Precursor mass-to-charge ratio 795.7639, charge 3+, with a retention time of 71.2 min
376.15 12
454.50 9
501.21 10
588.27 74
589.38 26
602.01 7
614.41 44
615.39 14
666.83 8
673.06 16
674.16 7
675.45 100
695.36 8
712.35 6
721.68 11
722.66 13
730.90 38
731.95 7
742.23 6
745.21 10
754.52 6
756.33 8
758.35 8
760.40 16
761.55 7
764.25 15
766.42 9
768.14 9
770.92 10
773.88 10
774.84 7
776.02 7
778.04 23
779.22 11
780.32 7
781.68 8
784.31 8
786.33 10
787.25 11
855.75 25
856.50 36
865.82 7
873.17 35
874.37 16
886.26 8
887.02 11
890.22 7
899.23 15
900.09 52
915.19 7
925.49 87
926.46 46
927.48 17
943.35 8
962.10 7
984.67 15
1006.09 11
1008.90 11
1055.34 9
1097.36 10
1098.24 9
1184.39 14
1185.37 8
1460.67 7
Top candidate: (tmt)-SALLPTIPDTEDDISPDK(tmt) 90%
Calculated mass: 2384.2728 Da
Precursor error: -1.2 ppm
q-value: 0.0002
From protein: Protein cereblon (CRBN, A0A4X1V634)
Assignments:
376.15	y1
501.21	b3
588.27	y3
589.38	y3+i
614.41	b4
615.39	b4+i
675.45	y4
730.90	y11^2
742.23	b12^2
787.25	y12^2
855.75	b14^2
886.26	y14^2 or y6-17
899.23	b15^2
925.49	b7
926.46	b7+i
943.35	y15^2
1460.67	y11

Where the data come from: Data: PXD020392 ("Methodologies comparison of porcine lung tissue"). Taxonomy: Sus scrofa domesticus. Sample details: material: lung tissue; tmt mix: control and hydrogen sulfide inhalation lung samples; fraction: fraction 4. The peptides result from digestion with trypsin. The spectra come from Orbitrap Fusion Lumos, and fragmentation was by CID. Fragment masses are of low resolution, good to about 0.5 m/z.